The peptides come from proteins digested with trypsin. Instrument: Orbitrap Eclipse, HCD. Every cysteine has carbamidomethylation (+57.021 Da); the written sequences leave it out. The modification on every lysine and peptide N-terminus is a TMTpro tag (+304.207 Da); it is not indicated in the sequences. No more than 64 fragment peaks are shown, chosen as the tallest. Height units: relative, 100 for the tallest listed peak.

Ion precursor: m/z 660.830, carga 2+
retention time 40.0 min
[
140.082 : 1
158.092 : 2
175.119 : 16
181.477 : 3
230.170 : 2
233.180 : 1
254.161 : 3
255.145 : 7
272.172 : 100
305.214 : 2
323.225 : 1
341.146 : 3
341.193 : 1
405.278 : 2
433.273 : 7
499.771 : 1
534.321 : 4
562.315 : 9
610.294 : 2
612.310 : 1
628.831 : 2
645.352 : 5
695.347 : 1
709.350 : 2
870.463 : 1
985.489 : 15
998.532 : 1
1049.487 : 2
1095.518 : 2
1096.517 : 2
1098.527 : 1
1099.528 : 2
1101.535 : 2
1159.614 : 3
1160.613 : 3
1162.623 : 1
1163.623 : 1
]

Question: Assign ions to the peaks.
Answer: 175.12 y1 +R; 272.17 y2 +P; 612.31 y5 +PQD; 433.27 b1 +Q; 562.32 b2 +E; 709.35 b3 +M[Oxidation]; 1049.49 b6 +PQD; 158.09 y1-NH3; 254.16 y2-H2O; 255.15 y2-NH3; 695.35 y6-CH4SO; 645.35 b3-CH4SO; 870.46 b5-CH4SO; 985.49 b6-CH4SO; 405.28 a1; 534.32 a2; 628.83 parent-CH4SO++; 341.15 internal PQD; 305.21 cleaved tag

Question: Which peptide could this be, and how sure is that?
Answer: QEM[Oxidation]PQDPR, probability 0.99

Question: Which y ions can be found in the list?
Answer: y1, y2 and y5.

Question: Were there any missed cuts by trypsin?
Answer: No missed cleavages.

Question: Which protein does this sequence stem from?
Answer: Small glutamine-rich tetratricopeptide repeat-containing protein alpha (Sgta, Q8BJU0, Mus musculus), residues 70 to 77.